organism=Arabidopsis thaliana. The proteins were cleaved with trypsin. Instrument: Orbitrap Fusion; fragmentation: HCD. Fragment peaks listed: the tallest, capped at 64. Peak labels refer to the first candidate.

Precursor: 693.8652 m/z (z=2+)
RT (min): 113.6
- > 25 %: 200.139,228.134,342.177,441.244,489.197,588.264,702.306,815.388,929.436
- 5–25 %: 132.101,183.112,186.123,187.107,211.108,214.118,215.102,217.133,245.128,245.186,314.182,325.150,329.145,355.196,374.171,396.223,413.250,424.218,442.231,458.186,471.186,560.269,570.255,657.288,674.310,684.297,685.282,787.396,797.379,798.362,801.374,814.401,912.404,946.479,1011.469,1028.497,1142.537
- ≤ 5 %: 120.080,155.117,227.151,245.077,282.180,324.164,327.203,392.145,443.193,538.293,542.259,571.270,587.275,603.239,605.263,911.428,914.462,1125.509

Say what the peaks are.
y1 +L: 132.101
y2 +I: 245.186
y8: 946.479
b2 +NL: 228.134
b3 +N: 342.177
b4 +V: 441.244
b5 +P: 538.293
b7 +FE: 814.401
b8 +D: 929.436
b9 +V: 1028.497
b10 +N: 1142.537
b2-NH3: 211.108
b3-H2O: 324.164
b3-NH3: 325.150
b4-NH3: 424.218
b7-NH3: 797.379
b8-H2O: 911.428
b8-NH3: 912.404
b9-NH3: 1011.469
b10-NH3: 1125.509
a2: 200.139
a3: 314.182
a4: 413.250
int NV-CO: 186.123
int DV-CO: 187.107
int NV: 214.118
int DV: 215.102
int PF-CO: 217.133
int ED: 245.077
int PF: 245.128
int LNV: 327.203
int DVN: 329.145
int PFE: 374.171
int FED: 392.145
int DVNI: 442.231
int EDVN: 458.186
int PFED: 489.197
int PFEDV: 588.264
int PFEDVN: 702.306
immonium F: 120.080

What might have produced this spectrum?
NLNVPFEDVNIL
Posterior probability: 0.99

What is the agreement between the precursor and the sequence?
The mass error is -2.3 ppm, as the calculated m/z is 693.8668.